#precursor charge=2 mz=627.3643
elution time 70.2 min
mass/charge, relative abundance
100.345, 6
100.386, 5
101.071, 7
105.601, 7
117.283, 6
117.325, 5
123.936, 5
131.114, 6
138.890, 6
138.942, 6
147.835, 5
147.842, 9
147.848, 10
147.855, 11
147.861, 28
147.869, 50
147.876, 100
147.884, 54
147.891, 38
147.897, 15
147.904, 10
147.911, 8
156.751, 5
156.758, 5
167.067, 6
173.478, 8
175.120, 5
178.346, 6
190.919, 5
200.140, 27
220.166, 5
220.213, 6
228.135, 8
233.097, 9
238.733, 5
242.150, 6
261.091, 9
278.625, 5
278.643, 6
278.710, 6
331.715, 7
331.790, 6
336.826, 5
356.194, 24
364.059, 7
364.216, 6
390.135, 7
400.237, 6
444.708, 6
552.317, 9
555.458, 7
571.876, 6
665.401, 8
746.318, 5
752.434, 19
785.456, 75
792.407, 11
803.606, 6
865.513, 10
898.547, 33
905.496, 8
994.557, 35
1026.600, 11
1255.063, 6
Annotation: 175.120 y1 +R, 785.456 y7, 898.547 y8 +L, 1026.600 y9 +Q, 228.135 b2 +NL, 356.194 b3 +Q, 200.140 a2, 101.071 Imm-Q
Peptide: NLQLPLVVSDR
Chance of being right: 90%
Next best: nothing close
Chemical formula: C55H96N16O17
Error: +0.1 ppm
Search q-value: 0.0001
Source protein: GTP cyclohydrolase FolE2 (folE2, Q727G3)
Neutral mass: 1252.714 Da

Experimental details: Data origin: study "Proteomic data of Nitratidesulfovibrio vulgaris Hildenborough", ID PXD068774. Sample source (organism): Nitratidesulfovibrio vulgaris str. Hildenborough. Experimental condition: strain: Hildenborough DSM 644; material: whole cell pellet; treatment: no sulfamethoxazole; dose: 0 µM; medium: hydrogen, acetate, sulfate; time: day 31, late stationary phase; extract: tryptic digest of crude extract. Protein cleavage by trypsin. Spectra from Orbitrap Fusion, fragmentation method HCD.